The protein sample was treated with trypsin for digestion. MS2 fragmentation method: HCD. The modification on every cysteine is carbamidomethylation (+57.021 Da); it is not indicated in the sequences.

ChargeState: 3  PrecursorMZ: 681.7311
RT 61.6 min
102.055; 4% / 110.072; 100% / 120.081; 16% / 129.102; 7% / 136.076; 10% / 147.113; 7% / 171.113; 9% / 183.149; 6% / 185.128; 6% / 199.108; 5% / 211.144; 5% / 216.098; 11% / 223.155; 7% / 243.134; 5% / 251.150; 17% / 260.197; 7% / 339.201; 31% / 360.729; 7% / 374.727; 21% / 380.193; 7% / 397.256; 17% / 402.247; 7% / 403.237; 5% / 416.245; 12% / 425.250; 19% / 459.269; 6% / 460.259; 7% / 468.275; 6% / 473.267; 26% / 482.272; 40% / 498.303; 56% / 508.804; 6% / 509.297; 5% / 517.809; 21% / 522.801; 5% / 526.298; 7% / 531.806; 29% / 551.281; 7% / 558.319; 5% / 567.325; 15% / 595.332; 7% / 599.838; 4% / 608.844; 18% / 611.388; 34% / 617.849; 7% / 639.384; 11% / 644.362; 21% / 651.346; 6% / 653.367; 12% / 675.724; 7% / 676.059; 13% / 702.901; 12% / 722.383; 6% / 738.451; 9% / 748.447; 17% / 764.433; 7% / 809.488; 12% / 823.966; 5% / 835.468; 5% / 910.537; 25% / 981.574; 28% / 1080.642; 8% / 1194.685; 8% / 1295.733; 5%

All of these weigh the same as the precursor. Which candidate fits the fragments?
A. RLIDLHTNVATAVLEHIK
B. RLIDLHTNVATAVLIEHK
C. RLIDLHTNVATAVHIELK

A
b and y ion matches: 24 for A, 21 for B and 21 for C.

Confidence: 99%
Labelled peaks:
| m/z | ion |
|---|---|
| 102.055 | imm. E |
| 110.072 | imm. H |
| 129.102 | y1-H2O+ |
| 147.113 | y1+ |
| 171.113 | int VA |
| 216.098 | int TN |
| 223.155 | int LH-CO |
| 243.134 | int LE |
| 251.150 | int LH |
| 260.197 | y2+ |
| 374.727 | b6++ |
| 380.193 | int LEH |
| 397.256 | y3+ |
| 416.245 | b7-H2O++ |
| 425.250 | b7++ |
| 473.267 | b8-H2O++ |
| 482.272 | b8++ |
| 498.303 | b4+ |
| 522.801 | b9-H2O++ |
| 526.298 | y4+ |
| 531.806 | b9++ |
| 558.319 | b10-H2O++ |
| 567.325 | b10++ |
| 608.844 | b11-H2O++ |
| 611.388 | b5+ |
| 617.849 | b11++ |
| 639.384 | y5+ |
| 644.362 | b12-H2O++ |
| 653.367 | b12++ |
| 675.724 | precursor-H2O+++ |
| 676.059 | precursor-NH3+++ |
| 702.901 | b13++ |
| 738.451 | y6+ |
| 748.447 | b6+ |
| 764.433 | y14-H2O++ |
| 809.488 | y7+ |
| 823.966 | b15++ |
| 910.537 | y8+ |
| 981.574 | y9+ |
| 1080.642 | y10+ |
| 1194.685 | y11+ |
| 1295.733 | y12+ |